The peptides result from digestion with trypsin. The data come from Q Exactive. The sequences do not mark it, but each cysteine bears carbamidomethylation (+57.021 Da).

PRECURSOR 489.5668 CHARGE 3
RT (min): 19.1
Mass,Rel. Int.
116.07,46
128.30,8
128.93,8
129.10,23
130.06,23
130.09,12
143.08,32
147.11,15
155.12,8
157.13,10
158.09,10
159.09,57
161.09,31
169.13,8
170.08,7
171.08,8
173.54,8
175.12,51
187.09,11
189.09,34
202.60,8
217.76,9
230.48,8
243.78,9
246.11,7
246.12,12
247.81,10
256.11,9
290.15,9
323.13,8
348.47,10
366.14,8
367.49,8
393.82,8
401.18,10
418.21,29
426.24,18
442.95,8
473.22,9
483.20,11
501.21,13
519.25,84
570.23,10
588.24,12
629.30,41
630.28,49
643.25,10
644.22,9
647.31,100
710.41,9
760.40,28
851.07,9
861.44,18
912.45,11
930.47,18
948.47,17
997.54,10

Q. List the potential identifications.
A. STGSWSTLQTQDR 99%

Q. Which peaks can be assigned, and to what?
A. 158.09 -> y1-NH3; 159.09 -> immonium W; 161.09 -> a2; 171.08 -> b2-H2O; 175.12 -> y1; 189.09 -> b2; 246.11 -> b3; 290.15 -> y2; 401.18 -> y3-NH3; 418.21 -> y3; 501.21 -> b5-H2O; 519.25 -> y4; 588.24 -> b6-H2O; 629.30 -> y5-H2O; 630.28 -> y5-NH3; 647.31 -> y5; 760.40 -> y6; 861.44 -> y7; 930.47 -> y8-H2O; 948.47 -> y8

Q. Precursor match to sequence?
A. Referenced to the computed m/z of 489.5672, the error is -0.8 ppm.

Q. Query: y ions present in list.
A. y1, y2, y3, y4, y5, y6, y7 and y8.

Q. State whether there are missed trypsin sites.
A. No missed sites.

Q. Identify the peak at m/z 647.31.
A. m/z 647.31 is labelled y5, which refers to the last 5 residues (QTQDR), charge 1+.